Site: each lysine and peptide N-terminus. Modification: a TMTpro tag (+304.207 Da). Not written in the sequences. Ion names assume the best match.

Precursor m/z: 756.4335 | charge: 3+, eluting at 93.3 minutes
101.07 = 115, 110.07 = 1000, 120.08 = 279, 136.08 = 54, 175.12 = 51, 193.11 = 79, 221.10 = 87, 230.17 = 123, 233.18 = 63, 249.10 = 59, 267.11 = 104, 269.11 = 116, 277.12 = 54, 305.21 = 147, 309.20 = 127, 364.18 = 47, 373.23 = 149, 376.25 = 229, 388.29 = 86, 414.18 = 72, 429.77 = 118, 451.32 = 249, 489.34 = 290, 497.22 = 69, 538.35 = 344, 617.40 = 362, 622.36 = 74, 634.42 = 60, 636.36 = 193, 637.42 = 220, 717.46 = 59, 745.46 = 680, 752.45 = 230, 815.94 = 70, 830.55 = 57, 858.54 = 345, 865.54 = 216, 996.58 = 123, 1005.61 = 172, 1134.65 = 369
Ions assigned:
451.32 → y1+
538.35 → y2+
637.42 → y3+
752.45 → y4+
865.54 → y5+
996.58 → y6+
376.25 → b1+
489.34 → b2+
617.40 → b3+
745.46 → b4+
858.54 → b5+
1005.61 → b6+
1134.65 → b7+
636.36 → b8++
815.94 → b11++
717.46 → a4+
830.55 → a5+
249.10 → internal EH-H2O
267.11 → internal EH
269.11 → internal HM
277.12 → internal FE
414.18 → internal FEH
497.22 → internal HMLD
101.07 → immonium Q
110.07 → immonium H
120.08 → immonium F
305.21 → tag ion
Candidate peptides:
- ALQQIFEHMLDVSK | 99%
Modified residues: only the fixed ones
Chemical formula: C90[13C]14H169N21[15N]4O28S
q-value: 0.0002
Precursor neutral mass: 2266.279 Da
Residues whose order the peaks leave open: none

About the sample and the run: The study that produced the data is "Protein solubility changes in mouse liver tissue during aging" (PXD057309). The sample was obtained from Mus musculus. The sample: run type: fraction series; material: liver; fraction: 22. Digestion of the proteins employed trypsin. Acquired on Orbitrap Exploris 480 with HCD.